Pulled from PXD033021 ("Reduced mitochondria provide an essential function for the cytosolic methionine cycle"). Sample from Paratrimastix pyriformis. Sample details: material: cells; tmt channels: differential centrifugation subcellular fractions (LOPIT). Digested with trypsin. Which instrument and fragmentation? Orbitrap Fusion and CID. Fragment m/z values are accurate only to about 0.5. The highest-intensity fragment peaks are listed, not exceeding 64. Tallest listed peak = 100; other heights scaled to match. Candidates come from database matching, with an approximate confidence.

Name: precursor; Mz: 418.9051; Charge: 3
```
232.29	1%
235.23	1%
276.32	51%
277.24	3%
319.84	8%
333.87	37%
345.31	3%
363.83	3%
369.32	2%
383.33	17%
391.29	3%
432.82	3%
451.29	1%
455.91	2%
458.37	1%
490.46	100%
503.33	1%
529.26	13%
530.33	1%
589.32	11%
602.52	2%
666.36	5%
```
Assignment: (tmt)-DIAHVVDTR [high]
Modifications: a TMT 6/10/11-plex tag on the N-terminus
Calculated mass: 1253.6931 Da
Backbone bonds with an ion: 7 of 8
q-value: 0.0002
Protein match: G domain-containing protein (PAPYR_382, A0ABQ8UYD6)
Species: Paratrimastix pyriformis
Measured neutral mass: 1253.693 Da
Residues the ladder does not order: T8-R9
Peak annotations: [(276.32, "y2"), (333.87, "b4 2+"), (345.31, "b1"), (363.83, "y6 2+"), (383.33, "b5 2+"), (391.29, "y3"), (432.82, "b6 2+"), (455.91, "y8 2+"), (458.37, "b2"), (490.46, "b7 2+ or y4"), (529.26, "b3"), (530.33, "b3 M+1"), (589.32, "y5"), (666.36, "b4")]